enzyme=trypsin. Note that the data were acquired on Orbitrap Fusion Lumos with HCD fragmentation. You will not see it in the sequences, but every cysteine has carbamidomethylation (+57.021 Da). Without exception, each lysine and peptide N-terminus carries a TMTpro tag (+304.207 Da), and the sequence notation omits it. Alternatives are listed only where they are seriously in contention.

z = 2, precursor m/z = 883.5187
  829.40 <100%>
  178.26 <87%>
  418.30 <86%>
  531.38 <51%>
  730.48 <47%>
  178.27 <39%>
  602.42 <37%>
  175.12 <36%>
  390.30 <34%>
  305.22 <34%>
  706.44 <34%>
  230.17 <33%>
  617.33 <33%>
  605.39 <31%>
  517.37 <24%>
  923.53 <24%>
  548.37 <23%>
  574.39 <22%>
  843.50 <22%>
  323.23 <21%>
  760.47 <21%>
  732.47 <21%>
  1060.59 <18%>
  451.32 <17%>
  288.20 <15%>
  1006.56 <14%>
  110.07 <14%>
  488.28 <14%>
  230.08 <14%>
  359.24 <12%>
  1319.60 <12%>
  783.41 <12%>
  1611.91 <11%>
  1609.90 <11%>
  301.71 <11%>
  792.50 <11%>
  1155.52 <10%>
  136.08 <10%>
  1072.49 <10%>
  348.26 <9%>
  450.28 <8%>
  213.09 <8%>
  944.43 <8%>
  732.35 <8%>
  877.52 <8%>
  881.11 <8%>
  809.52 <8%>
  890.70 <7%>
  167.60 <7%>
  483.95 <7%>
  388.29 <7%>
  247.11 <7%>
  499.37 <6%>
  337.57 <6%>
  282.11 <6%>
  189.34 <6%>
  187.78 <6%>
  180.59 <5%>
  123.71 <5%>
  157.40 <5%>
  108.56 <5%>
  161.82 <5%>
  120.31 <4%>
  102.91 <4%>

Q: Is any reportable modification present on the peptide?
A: The answer is no.

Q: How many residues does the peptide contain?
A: Residue count: 10.

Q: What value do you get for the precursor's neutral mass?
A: Subtract 1.00728 from the m/z and multiply the result by 2: 1765.023 Da.

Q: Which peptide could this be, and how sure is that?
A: IVGWYHTGPK, probability 99%

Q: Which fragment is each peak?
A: {"110.07": "imm H", "136.08": "imm Y", "305.22": "whole tag", "390.30": "a_1", "418.30": "b_1", "451.32": "y_1", "517.37": "b_2", "548.37": "y_2", "574.39": "b_3", "605.39": "y_3", "706.44": "y_4", "732.47": "a_4", "760.47": "b_4", "843.50": "y_5", "923.53": "b_5", "1006.56": "y_6", "1060.59": "b_6"}

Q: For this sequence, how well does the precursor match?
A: theoretical_mz=883.5159; error=+3.2 ppm.